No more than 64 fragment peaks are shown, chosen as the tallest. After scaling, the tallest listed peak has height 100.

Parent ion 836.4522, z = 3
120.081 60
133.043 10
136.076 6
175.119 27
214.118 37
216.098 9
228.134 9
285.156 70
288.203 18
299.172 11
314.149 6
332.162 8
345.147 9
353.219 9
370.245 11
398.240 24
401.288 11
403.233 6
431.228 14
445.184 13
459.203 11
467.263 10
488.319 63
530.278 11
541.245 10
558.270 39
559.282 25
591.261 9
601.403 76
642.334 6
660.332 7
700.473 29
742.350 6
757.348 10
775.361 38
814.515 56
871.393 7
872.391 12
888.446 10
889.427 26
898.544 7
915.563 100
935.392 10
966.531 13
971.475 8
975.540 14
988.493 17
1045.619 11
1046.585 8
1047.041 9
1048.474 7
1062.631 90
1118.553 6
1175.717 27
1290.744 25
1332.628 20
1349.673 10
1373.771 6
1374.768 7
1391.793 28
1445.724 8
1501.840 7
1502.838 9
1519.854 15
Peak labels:
immonium F	120.081
immonium C(cam)	133.043
y(1)	175.119
b(2)	214.118
int TN	216.098
int VQ	228.134
b(3)	285.156
y(2)	288.203
int NAL	299.172
int PSF-18	314.149
int PSF	332.162
a(4)	370.245
b(4)	398.240
y(3)	401.288
int PSFV	431.228
int NALC[Carbamidomethyl]	459.203
y(4)	488.319
a(5)	530.278
b(5)-17	541.245
b(5)	558.270
y(5)	601.403
int PSFVQT	660.332
y(6)	700.473
b(7)	742.350
y(7)	814.515
b(8)-17	872.391
b(8)	889.427
y(8)-17	898.544
y(8)	915.563
y(17)-18^2	966.531
b(9)-17	971.475
y(17)^2	975.540
b(9)	988.493
y(18)-17^2	1047.041
y(9)	1062.631
y(10)	1175.717
y(11)	1290.744
b(12)	1332.628
y(12)-18	1373.771
y(12)-17	1374.768
y(12)	1391.793
b(13)	1445.724
y(13)-18	1501.840
y(13)-18+i	1502.838
y(13)	1519.854
Peptide call: VNALC[Carbamidomethyl]PSFVQTDLFTNVLSILR (confidence 0.99)
Calculated mass: 2506.3254 Da
Error: +3.7 ppm
Backbone bonds with an ion: 19 of 21
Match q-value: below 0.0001
Species: Scophthalmus maximus
Order not shown by the fragments: V1-N2, P6-S7

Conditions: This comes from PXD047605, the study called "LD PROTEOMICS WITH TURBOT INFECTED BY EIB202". Sampled organism(s): Scophthalmus maximus. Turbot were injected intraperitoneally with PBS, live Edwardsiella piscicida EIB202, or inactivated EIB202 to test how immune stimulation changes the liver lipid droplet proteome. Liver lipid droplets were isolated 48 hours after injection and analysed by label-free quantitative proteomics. Recorded for this sample: material: liver lipid droplets; time: 48 hours post-injection; treatment: PBS injection (control). Cleavage enzyme: trypsin. Acquired on Q Exactive HF with HCD.